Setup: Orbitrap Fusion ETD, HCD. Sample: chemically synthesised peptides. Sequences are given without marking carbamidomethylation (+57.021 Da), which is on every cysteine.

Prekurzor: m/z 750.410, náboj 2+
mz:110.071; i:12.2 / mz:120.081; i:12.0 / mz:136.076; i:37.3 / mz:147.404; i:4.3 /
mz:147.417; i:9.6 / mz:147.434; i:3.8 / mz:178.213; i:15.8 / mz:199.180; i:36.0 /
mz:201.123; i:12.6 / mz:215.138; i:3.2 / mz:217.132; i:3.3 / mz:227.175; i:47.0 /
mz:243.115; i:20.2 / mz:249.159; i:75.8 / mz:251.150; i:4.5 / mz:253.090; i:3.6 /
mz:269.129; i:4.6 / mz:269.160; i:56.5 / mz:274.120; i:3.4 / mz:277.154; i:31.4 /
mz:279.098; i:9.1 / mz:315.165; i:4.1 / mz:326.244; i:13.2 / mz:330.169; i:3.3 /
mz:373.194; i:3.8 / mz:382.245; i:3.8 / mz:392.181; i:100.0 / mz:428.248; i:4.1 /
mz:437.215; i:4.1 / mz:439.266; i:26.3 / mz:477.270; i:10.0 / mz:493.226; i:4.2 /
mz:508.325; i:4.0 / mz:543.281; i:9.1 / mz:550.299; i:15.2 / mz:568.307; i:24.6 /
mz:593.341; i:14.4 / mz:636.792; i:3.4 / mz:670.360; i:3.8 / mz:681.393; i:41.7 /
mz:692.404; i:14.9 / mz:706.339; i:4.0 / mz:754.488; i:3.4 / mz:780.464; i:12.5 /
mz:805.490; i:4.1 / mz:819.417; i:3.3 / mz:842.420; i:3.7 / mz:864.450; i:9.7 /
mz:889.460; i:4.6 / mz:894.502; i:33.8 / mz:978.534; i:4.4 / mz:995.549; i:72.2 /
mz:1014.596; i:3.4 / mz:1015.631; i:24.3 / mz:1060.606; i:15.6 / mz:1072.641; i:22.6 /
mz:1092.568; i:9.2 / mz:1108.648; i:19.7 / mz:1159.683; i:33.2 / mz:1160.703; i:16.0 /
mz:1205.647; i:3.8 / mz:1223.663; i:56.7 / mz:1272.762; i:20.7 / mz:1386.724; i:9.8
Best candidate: IYDITNVLEGIHL
Estimated probability: 99%
Mods: none
Share of listed intensity explained: 60%
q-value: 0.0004
Measured neutral mass: 1498.805 Da
Specificity: one end was not made by the enzyme
Matched peaks: Imm-H (110.07), Imm-Y (136.08), IT internal (215.14), a2 (249.16), y2-H2O (251.15), y2 (269.16), b2 (277.15), YD internal (279.10), TNV internal (315.17), DIT internal (330.17), y3 (382.25), b3 (392.18), ITNV internal (428.25), EGIH internal (437.22), y4 (439.27), YDIT internal (493.23), y5-H2O (550.30), y5 (568.31), y6 (681.39), y7 (780.46), b7 (819.42), y8 (894.50), y9-NH3 (978.53), y9 (995.55), y11-H2O (1205.65), y11 (1223.66), y12 (1386.72)